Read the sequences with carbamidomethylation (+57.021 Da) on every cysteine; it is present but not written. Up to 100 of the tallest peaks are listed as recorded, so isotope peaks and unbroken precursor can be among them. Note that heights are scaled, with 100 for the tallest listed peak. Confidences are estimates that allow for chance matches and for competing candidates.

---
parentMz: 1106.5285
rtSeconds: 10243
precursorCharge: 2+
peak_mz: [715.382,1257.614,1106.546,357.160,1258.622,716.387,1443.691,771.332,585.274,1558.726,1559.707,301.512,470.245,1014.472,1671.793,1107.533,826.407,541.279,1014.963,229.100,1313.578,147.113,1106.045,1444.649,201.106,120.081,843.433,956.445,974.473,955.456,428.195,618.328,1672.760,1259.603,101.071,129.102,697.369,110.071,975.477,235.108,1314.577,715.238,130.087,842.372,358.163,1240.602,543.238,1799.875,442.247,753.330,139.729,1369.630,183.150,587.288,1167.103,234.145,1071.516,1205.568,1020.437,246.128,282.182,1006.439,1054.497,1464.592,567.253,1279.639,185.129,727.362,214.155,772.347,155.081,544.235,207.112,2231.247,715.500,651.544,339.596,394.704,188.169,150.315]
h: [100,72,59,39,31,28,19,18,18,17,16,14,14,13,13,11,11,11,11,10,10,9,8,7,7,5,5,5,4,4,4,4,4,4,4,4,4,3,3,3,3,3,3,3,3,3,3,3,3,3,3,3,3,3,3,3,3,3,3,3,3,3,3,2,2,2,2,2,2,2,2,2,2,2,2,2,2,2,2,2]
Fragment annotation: y1 = 147.113, y5 = 618.328, y6 = 715.382, y7 = 843.433, y8 = 974.473, y10 = 1257.614, y12 = 1443.691, y14 = 1671.793, y17^2 = 1014.472, b2 = 185.129, b3 = 282.182, b5 = 541.279, b8 = 826.407, b9 = 955.456, b12 = 1369.630, y1-H2O = 129.102, y1-NH3 = 130.087, y6-H2O = 697.369, internal PM-CO = 201.106, internal PM = 229.100, internal PMQ = 357.160, internal LPMQ = 470.245, internal PWMQ = 543.238, internal PMQID = 585.274, immonium Q = 101.071, internal PMQ isotope = 358.163, y6 isotope = 716.387, y8 isotope = 975.477, y10 isotope = 1258.622
Peptide matches:
* ALPMQIDGEPWMQPPCTIK	99%
Modifications: only the fixed ones; Chemical formula: C98H154N24O28S3; Calculated mass: 2211.0527 Da; Precursor error: -4.6 ppm; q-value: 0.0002; From protein: Diacylglycerol kinase (DGKA, A0A8V0ZZL0); Residues: 721-739; Neutral mass: 2211.042 Da

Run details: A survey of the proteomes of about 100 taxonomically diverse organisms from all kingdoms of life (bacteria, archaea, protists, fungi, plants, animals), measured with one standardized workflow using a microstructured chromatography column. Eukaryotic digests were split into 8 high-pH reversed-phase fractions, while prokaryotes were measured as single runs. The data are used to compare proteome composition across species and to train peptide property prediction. Recorded for this sample: organism: Gallus gallus; fraction: high-pH fraction 7. Enzyme: trypsin. Note that the data were acquired on Q Exactive with HCD fragmentation.